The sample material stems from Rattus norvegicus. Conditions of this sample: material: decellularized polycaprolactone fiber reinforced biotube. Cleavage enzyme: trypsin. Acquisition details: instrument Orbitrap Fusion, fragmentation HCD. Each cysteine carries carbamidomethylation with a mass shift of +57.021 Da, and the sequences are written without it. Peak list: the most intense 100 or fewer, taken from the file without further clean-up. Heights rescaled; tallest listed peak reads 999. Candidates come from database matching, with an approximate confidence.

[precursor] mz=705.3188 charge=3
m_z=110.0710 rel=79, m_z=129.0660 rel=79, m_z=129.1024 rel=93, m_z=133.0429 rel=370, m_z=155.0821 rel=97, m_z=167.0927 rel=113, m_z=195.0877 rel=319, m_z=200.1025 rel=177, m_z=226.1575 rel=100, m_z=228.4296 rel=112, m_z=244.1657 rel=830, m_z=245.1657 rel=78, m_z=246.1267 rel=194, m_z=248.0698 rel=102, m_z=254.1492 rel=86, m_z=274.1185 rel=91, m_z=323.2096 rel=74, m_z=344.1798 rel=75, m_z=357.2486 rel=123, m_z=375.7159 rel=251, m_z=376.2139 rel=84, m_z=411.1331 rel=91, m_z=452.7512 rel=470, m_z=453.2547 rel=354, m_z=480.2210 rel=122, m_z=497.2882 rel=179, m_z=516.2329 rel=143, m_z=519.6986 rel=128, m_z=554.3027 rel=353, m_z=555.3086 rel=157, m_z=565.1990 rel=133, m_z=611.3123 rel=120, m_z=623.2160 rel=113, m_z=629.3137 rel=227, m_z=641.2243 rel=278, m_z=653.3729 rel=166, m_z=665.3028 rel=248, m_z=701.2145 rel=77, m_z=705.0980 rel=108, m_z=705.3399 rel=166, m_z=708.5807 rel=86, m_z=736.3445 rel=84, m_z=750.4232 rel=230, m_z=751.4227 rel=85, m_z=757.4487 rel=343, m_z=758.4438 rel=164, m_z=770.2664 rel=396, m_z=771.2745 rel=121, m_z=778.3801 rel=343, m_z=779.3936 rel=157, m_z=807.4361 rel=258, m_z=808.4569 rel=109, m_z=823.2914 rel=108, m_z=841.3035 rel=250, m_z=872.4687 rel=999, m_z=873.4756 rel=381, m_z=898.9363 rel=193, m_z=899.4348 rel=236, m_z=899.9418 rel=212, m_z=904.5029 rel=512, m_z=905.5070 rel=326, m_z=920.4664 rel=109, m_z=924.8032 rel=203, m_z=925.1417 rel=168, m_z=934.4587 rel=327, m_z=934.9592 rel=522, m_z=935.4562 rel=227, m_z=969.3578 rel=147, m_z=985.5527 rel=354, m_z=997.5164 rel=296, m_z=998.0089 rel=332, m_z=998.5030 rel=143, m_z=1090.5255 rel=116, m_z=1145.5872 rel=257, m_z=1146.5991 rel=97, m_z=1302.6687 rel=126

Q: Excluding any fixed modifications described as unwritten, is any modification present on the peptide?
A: Nope.

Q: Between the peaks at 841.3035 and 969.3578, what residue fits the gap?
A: Gap: 128.0543 | Match: glutamine (Q) | Residue mass: 128.0586

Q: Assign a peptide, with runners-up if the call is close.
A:
- CSYTEEAQCIDGTIEIPK	confident

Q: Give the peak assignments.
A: 129.1024 y1-18, 133.0429 a1, 244.1657 y2, 248.0698 b2, 344.1798 internal TIE, 357.2486 y3, 411.1331 b3, 623.2160 b5-18, 641.2243 b5, 757.4487 y7, 770.2664 b6, 771.2745 b6 13C, 823.2914 b7-18, 841.3035 b7, 872.4687 y8, 873.4756 y8 13C, 969.3578 b8, 985.5527 y9, 1145.5872 y10, 1146.5991 y10 13C